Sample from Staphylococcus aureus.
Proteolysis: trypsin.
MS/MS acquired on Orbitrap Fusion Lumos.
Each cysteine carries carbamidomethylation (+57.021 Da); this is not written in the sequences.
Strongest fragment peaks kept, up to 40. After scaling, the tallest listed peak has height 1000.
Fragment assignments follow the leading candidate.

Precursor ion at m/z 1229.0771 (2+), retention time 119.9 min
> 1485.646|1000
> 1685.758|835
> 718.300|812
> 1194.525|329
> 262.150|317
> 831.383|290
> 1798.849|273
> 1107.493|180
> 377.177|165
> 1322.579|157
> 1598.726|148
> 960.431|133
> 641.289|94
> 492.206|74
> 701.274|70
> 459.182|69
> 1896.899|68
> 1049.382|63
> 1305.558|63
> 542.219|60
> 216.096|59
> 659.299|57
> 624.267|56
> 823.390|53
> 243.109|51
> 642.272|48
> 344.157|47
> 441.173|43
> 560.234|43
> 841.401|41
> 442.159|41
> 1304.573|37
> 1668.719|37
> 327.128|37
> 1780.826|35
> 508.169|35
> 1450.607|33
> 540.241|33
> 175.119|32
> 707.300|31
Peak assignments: 175.119: y1 | 262.150: y2 | 377.177: y3 | 492.206: y4 | 718.300: y6 | 831.383: y7 | 960.431: y8 | 1107.493: y9 | 1194.525: y10 | 1322.579: y11 | 1485.646: y12 | 1598.726: y13 | 1685.758: y14 | 1798.849: y15 | 216.096: b2 | 344.157: b3 | 459.182: b4 | 560.234: b5 | 659.299: b6 | 701.274: y6-NH3 | 1304.573: y11-H2O | 1305.558: y11-NH3 | 1668.719: y14-NH3 | 1780.826: y15-H2O | 327.128: b3-NH3 | 441.173: b4-H2O | 442.159: b4-NH3 | 542.219: b5-H2O | 641.289: b6-H2O | 642.272: b6-NH3 | 841.401: b8-H2O | 243.109: internal-NQ
Proposed peptides:
- TNQDTVLSIYQSFELPEDDSR (99%)
PTMs: none; Chemical formula: C105H161N27O41; Bonds covered: 18 of 20; Measured neutral mass: 2456.140 Da; Residues whose order the peaks leave open: T1-N2, P16-E17